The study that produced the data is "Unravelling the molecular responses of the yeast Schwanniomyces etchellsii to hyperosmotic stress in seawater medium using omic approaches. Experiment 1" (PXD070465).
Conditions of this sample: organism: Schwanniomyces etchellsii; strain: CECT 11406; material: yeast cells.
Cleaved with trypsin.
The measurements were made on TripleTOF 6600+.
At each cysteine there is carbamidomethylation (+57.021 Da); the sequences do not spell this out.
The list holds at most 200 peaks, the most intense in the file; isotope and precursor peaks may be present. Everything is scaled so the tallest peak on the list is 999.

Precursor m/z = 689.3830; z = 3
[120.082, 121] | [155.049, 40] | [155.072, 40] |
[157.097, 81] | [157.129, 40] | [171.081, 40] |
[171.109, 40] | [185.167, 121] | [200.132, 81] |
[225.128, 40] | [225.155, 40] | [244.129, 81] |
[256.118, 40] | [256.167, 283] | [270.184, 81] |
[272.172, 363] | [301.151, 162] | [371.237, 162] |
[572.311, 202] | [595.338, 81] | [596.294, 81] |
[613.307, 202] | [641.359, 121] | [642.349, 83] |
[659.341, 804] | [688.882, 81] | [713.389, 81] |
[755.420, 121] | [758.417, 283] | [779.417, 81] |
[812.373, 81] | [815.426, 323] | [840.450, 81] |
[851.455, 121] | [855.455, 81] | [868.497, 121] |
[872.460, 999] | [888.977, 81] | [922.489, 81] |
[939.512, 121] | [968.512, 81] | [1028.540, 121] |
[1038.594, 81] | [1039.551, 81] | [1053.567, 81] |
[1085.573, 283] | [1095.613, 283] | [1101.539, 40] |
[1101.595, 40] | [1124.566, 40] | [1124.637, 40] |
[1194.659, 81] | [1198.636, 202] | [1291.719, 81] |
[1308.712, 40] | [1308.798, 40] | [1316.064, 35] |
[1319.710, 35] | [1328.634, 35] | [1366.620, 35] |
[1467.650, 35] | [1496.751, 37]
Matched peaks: 272.17 y2, 371.24 y3, 572.31 y5, 659.34 y6, 758.42 y7, 815.43 y8, 872.46 y9, 1028.54 y11, 1085.57 y12, 1198.64 y13, 713.39 y15 2+, 157.10 b2, 256.17 b3, 641.36 b7, 868.50 b9, 1038.59 b11, 1095.61 b12, 1194.66 b13, 1308.71 b15, 840.45 y18-H2O 2+, 851.46 b9-NH3, 1291.72 b15-NH3, 244.13 internal-GVS, 301.15 internal-SNV
Sequences that fit:
1) GVVLSNANILGGVGGVSSNVPR: almost certain
Modified residues: none
Formula: C88H152N28O29
Calculated monoisotopic mass: 2065.1280 Da
Intensity explained: 68%
Bonds covered: 14 of 21
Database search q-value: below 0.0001
Neutral mass: 2065.127 Da
Order not fixed by the main ion series: G1-V2, L4-A7, N8-I9, S18-N19, P21-R22